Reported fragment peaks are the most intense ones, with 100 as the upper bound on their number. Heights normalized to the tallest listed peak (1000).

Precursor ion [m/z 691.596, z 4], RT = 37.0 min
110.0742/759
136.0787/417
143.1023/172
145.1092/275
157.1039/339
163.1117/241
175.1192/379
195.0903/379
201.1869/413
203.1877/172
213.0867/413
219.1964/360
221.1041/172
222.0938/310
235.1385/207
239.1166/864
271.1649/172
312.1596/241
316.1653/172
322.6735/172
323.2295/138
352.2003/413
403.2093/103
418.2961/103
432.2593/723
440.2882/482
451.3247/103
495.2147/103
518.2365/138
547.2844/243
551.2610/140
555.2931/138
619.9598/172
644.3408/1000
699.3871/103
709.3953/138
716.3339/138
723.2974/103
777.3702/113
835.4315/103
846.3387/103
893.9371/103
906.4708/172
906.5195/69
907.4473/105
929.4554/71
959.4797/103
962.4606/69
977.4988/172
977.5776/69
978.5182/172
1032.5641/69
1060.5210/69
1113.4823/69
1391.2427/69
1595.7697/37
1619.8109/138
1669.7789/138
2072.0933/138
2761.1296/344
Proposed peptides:
  (+304.21)-THIQDNHDGTYTVAYVPDVTGR, probable
Modifications: an iTRAQ 8-plex tag on the N-terminus
Formula: C113[13C]7H183N34[15N]O40
Share of listed intensity explained: 25%
Protein: Filamin-A (FLNA, P21333)
Position in protein: 1594-1615
Species: Homo sapiens
Ion assignments:
y6: 644.3408
y4: 432.2593
y1: 175.1192
y5: 547.2844
y8: 906.4708
y3-NH3: 316.1653
y6(2+): 322.6735
y9: 977.4988
b12-H2O: 1669.7789
b13(2+): 893.9371
b14(2+): 929.4554
b16(2+): 1060.5210
y15-H2O: 1595.7697

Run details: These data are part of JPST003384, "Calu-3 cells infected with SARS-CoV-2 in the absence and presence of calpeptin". The sample was prepared from Homo sapiens. Sample details: strain: Calu-3; material: cells. Digestion enzyme: trypsin. MS/MS acquired on TripleTOF 5600.